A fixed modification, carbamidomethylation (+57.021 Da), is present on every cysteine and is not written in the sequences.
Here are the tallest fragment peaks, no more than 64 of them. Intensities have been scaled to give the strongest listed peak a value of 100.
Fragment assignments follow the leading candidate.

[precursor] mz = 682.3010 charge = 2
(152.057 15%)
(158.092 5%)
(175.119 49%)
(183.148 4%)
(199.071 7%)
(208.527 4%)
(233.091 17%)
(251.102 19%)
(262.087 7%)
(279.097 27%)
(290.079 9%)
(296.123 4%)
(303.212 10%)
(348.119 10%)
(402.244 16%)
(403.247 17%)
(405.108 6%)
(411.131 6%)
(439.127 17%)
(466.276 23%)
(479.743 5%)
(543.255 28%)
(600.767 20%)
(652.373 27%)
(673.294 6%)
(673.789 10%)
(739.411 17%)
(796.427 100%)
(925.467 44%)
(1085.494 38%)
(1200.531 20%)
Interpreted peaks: 175.119 (y(1) +R); 303.212 (y(2) +K); 466.276 (y(3) +Y); 652.373 (y(5) +SV); 739.411 (y(6) +S); 796.427 (y(7) +G); 925.467 (y(8) +E); 1085.494 (y(9) +C); 543.255 (y(9)++); 1200.531 (y(10) +D); 600.767 (y(10)++); 279.097 (b(2) +YD); 439.127 (b(3) +C); 158.092 (y(1)-NH3); 251.102 (a(2)); 411.131 (a(3)); 673.294 (precursor-H2O++); 673.789 (precursor-NH3++); 262.087 (int. CE-CO); 290.079 (int. CE); 405.108 (int. DCE)
Shortlist:
* YDCEGSSVYKR	0.99
Modified residues: only the fixed ones
Molecular formula: C57H86N16O21S
Calculated mass: 1362.5874 Da
Precursor error: +0.0 ppm
Share of listed intensity explained: 83%
Cleavages seen: 9 of 10
Neutral mass: 1362.587 Da

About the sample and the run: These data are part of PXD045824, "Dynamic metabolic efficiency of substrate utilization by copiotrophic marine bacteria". Species listed for the study: Alteromonas macleodii and Ruegeria pomeroyi DSS-3. Peptides were generated by digestion with trypsin. Mass spectrometer used: Orbitrap Fusion.